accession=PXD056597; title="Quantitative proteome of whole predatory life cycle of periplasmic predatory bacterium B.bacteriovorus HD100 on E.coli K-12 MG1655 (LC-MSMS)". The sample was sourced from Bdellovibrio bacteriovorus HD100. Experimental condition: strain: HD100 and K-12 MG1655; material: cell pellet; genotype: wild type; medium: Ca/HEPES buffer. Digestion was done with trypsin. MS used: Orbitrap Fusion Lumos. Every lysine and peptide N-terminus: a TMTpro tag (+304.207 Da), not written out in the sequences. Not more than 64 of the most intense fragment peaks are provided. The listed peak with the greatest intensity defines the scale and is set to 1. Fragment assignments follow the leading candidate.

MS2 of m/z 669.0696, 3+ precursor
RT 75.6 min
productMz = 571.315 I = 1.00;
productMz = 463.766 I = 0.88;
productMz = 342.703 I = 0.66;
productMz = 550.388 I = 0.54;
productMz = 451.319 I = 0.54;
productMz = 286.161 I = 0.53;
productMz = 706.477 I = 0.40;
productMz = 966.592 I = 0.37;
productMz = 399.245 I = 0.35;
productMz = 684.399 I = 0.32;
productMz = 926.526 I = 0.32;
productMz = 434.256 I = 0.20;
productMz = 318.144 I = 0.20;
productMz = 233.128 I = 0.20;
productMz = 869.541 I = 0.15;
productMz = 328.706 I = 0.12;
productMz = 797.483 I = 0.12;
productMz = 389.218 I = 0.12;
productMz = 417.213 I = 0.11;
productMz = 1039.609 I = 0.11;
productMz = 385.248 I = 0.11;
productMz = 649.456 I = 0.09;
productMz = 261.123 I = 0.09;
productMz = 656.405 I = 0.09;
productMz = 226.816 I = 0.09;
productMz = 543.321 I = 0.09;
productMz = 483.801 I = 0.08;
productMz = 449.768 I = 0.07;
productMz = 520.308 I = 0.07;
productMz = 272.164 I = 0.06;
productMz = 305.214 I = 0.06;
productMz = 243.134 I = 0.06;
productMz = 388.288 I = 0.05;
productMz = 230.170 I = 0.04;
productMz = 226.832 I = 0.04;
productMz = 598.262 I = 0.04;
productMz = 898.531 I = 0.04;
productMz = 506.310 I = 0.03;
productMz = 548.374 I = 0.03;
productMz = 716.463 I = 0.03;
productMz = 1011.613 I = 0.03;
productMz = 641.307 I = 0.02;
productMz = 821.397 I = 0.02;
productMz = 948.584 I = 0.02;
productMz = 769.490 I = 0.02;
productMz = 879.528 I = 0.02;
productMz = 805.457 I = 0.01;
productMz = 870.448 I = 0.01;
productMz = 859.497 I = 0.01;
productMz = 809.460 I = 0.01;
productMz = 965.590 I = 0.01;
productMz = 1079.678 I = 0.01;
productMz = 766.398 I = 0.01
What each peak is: 451.319 -> y1 +K, 550.388 -> y2 +V, 649.456 -> y3 +V, 706.477 -> y4 +G, 869.541 -> y5 +Y, 966.592 -> y6 +P, 483.801 -> y6++, 1079.678 -> y7 +I, 434.256 -> b1 +E, 571.315 -> b2 +H, 286.161 -> b2++, 684.399 -> b3 +I, 342.703 -> b3++, 797.483 -> b4 +I, 399.245 -> b4++, 926.526 -> b5 +E, 463.766 -> b5++, 1039.609 -> b6 +I, 520.308 -> b6++, 543.321 -> a2, 656.405 -> a3, 769.490 -> a4, 898.531 -> a5, 1011.613 -> a6, 233.128 -> internal-PY-CO, 243.134 -> internal-IE, 261.123 -> internal-PY, 318.144 -> internal-PYG, 417.213 -> internal-PYGV, 305.214 -> cleaved tag
Possible sequences:
  EHIIEIPYGVVK (0.99)
PTMs: only the fixed ones | Theoretical neutral mass: 2004.1905 Da | Share of listed intensity explained: 89% | Cleavages seen: 11 of 11 | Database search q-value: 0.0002 | Protein: Mannose-1-phosphate guanyltransferase (Bd1685, Q6MME9) | Observed mass: 2004.187 Da